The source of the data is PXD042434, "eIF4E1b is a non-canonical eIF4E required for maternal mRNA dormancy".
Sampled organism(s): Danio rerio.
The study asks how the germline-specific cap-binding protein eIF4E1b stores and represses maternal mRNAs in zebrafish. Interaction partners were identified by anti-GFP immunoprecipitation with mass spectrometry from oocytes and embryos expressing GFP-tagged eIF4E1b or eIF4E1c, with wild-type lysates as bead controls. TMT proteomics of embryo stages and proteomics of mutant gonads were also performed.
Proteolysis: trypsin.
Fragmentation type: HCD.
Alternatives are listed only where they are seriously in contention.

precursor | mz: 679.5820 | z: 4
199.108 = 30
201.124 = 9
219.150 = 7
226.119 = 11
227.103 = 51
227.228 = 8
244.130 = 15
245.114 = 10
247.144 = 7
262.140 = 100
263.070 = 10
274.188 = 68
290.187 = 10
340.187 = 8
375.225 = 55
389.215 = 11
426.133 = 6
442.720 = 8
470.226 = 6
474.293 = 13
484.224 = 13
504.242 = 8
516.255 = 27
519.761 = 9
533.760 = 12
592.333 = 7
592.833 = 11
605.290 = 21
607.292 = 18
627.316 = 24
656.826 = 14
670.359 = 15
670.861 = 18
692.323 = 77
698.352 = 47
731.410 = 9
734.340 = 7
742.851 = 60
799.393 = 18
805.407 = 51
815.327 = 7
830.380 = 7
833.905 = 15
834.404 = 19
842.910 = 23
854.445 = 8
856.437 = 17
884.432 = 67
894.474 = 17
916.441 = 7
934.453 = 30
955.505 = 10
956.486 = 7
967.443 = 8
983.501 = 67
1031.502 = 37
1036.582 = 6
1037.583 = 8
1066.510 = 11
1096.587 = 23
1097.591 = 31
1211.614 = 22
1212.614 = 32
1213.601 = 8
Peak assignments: y2 274.188, y3 389.215, y4 504.242, y5 605.290, y6 692.323, y7 805.407, y8 934.453, y9 1031.502, y9++ 516.255, b2 244.130, b7 830.380, b8 967.443, b8++ 484.224, b9 1066.510, b9++ 533.760, b10++ 607.292, b11++ 656.826, b13++ 742.851, b14++ 799.393, b15++ 842.910, y8-H2O 916.441, y11-H2O 1213.601, b2-H2O 226.119, b2-NH3 227.103, b13-NH3++ 734.340, b15-H2O++ 833.905, b15-NH3++ 834.404, LS internal 201.124, VF-CO internal 219.150, VF internal 247.144, PEI internal 340.187
Peptide: KDTSNHFHVFVGDLSPEISTDDVR
Confidence in the match: 99%
Other candidates: none found
PTMs: none
Molecular formula: C118H179N33O41
Monoisotopic mass: 2714.2936 Da
Backbone bonds with an ion: 16 of 23
Species: Danio rerio
Measured neutral mass: 2714.299 Da